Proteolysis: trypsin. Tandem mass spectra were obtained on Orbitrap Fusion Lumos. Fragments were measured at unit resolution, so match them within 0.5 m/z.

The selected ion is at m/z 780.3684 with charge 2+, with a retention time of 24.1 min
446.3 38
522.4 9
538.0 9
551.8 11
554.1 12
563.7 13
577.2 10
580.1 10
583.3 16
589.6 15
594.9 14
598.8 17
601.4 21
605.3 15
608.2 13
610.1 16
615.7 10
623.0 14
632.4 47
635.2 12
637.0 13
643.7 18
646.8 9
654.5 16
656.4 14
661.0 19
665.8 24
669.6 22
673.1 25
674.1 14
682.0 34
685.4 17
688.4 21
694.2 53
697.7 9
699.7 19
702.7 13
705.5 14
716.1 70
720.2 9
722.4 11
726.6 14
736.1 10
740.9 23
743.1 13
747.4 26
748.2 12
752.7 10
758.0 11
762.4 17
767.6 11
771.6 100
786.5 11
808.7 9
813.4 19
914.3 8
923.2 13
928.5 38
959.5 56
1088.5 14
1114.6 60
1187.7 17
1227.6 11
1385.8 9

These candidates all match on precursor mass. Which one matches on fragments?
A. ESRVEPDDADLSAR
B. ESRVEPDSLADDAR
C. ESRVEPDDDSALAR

Which one? A, ESRVEPDDADLSAR.

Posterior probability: 99%
Assignments: 446.3 y4, 632.4 y6 +AD, 747.4 y7 +D, 959.5 y9 +PD, 1088.5 y10 +E, 1187.7 y11 +V, 716.1 y13(2+) +SR, 601.4 b5, 813.4 b7 +PD, 928.5 b8 +D, 1114.6 b10 +AD, 1227.6 b11 +L, 1385.8 b13 +SA, 583.3 b5-H2O, 771.6 precursor-H2O(2+), 748.2 y7+i